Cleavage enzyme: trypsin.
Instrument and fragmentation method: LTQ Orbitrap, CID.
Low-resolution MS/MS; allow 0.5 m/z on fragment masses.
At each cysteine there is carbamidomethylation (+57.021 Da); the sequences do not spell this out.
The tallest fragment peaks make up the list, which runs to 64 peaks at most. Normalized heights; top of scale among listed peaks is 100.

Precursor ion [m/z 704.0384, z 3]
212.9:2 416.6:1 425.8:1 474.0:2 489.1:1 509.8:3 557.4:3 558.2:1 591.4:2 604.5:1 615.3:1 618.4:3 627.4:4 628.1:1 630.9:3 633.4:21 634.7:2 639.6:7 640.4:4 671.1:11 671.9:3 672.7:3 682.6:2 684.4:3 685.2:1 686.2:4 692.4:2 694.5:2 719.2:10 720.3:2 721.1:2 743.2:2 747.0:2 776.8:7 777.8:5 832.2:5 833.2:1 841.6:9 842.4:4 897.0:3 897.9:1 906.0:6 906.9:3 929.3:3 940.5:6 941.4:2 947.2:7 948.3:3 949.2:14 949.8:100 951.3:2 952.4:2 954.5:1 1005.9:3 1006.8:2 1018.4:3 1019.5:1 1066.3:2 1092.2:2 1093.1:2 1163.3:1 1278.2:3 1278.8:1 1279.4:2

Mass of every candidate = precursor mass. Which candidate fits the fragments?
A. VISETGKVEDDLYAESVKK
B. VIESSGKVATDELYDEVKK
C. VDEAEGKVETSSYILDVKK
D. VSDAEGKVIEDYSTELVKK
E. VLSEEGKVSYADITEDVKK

The answer is E. Matched b and y fragment ions: 5 for A, 6 for B, 3 for C, 2 for D and 28 for E.

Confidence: very high
What each peak is: y_9 2+ at 509.8, y_17 3+ at 633.4, y_11 2+ at 634.7, b_12 2+ at 639.6, y_18 3+ at 671.1, y_12 2+ at 684.4, y_6 at 719.2, y_6 isotope at 720.3, y_14 2+ at 776.8, y_15 2+ at 841.6, y_16 2+ at 906.0, y_8 at 947.2, y_8 isotope at 948.3, y_17 2+ at 949.8, y_18 2+ at 1005.9, y_9 at 1018.4, y_9 isotope at 1019.5